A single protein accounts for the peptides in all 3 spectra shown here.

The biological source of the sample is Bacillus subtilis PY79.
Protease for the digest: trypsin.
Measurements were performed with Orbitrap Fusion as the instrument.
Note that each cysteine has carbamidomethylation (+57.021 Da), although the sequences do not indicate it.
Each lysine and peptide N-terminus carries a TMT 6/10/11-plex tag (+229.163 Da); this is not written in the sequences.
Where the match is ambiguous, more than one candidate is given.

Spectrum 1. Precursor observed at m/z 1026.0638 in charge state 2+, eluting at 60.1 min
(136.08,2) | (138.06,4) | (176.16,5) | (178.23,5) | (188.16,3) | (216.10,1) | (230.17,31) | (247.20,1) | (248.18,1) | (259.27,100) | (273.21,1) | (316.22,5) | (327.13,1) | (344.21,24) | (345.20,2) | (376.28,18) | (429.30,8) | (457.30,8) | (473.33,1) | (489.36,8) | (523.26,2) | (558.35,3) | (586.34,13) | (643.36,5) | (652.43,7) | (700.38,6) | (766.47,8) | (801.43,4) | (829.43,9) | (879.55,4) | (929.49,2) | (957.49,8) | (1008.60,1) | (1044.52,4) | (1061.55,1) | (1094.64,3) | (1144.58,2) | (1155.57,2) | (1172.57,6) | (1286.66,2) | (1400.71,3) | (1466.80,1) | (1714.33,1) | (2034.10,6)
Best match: NIEGGEQSQLNYLK
Confidence in the match: 99%
Peak identities:
  136.08 imm Y
  216.10 int. QS
  230.17 intact tag
  316.22 a1
  344.21 b1
  376.28 y1
  429.30 a2
  457.30 b2
  489.36 y2
  558.35 a3
  586.34 b3
  643.36 b4
  652.43 y3
  700.38 b5
  766.47 y4
  801.43 a6
  829.43 b6
  879.55 y5
  929.49 a7
  957.49 b7
  1044.52 b8
  1094.64 y7
  1144.58 a9
  1172.57 b9

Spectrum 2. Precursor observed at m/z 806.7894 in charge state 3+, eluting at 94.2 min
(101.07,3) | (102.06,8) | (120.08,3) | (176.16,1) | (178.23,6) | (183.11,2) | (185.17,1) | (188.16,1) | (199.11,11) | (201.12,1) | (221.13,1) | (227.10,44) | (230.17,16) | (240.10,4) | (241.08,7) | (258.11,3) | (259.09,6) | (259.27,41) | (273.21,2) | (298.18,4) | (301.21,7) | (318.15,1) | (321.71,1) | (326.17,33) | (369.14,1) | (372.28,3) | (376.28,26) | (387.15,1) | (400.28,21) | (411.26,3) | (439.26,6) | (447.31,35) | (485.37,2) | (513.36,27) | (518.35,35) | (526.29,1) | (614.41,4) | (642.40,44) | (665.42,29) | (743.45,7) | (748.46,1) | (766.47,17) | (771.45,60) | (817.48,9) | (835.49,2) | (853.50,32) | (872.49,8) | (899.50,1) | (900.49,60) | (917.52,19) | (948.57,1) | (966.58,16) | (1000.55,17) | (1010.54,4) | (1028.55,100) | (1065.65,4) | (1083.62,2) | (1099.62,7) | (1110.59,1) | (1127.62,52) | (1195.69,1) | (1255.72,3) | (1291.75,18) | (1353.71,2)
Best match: AVLEEEQVPEVLSTFAAK
Confidence in the match: 99%
Peak identities:
  101.07 imm Q
  102.06 imm E
  120.08 imm F
  183.11 int. LS-H2O
  199.11 int. PE-CO
  201.12 int. LS
  227.10 int. PE
  230.17 intact tag
  240.10 int. EQ-H2O
  241.08 int. EE-H2O
  258.11 int. EQ
  259.09 int. EE
  273.21 a1
  301.21 b1
  326.17 int. VPE
  369.14 int. EEQ-H2O
  372.28 a2
  376.28 y1
  387.15 int. EEQ
  400.28 b2
  439.26 int. PEVL
  447.31 y2
  485.37 a3
  513.36 b3
  518.35 y3
  526.29 int. PEVLS
  614.41 a4
  642.40 b4
  665.42 y4
  743.45 a5
  748.46 y5-H2O
  766.47 y5
  771.45 b5
  835.49 y6-H2O
  853.50 y6
  872.49 a6
  900.49 b6
  948.57 y7-H2O
  966.58 y7
  1000.55 a7
  1010.54 b7-H2O
  1028.55 b7
  1065.65 y8
  1099.62 a8
  1110.59 b8-NH3
  1127.62 b8
  1291.75 y10
  1353.71 b10

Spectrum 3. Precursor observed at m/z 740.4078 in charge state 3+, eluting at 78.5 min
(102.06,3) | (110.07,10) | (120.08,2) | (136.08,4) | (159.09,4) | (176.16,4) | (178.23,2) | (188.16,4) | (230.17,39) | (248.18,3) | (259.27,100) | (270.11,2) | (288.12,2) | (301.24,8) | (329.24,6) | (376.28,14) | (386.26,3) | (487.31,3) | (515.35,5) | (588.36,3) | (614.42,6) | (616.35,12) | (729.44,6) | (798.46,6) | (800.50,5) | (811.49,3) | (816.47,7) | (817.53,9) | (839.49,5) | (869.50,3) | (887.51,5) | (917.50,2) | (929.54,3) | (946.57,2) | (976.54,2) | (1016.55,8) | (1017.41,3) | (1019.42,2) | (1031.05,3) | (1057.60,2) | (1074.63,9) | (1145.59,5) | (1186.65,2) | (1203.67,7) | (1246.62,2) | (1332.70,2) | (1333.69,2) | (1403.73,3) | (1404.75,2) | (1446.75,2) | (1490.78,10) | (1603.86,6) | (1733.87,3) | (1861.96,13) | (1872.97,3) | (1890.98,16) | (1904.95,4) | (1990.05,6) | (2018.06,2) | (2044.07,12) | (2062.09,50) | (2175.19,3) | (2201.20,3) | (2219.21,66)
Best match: VGTELSAEEQEWVRK
Confidence in the match: 99%
Peak identities:
  102.06 imm E
  159.09 imm W
  230.17 intact tag
  270.11 int. GTE-H2O
  288.12 int. GTE
  301.24 a1
  329.24 b1
  376.28 y1
  386.26 b2
  487.31 b3
  515.35 y2-NH3
  588.36 a4
  614.42 y3-NH3
  616.35 b4
  729.44 b5
  798.46 b6-H2O
  800.50 y4-NH3
  816.47 b6
  817.53 y4
  869.50 b7-H2O
  887.51 b7
  929.54 y5-NH3
  946.57 y5
  1016.55 b8
  1057.60 y6-NH3
  1074.63 y6
  1145.59 b9
  1186.65 y7-NH3
  1203.67 y7
  1490.78 y10
  1603.86 y11
  1872.97 y14-H2O
  1890.98 y14
  2219.21 p

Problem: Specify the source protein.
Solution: Glutamate--tRNA ligase (gltX, P22250).

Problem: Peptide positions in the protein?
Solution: NIEGGEQSQLNYLK (51-64), VGTELSAEEQEWVRK (351-365), AVLEEEQVPEVLSTFAAK (400-417).

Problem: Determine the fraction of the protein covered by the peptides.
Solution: Residue count: 47 covered of 483 total (10%).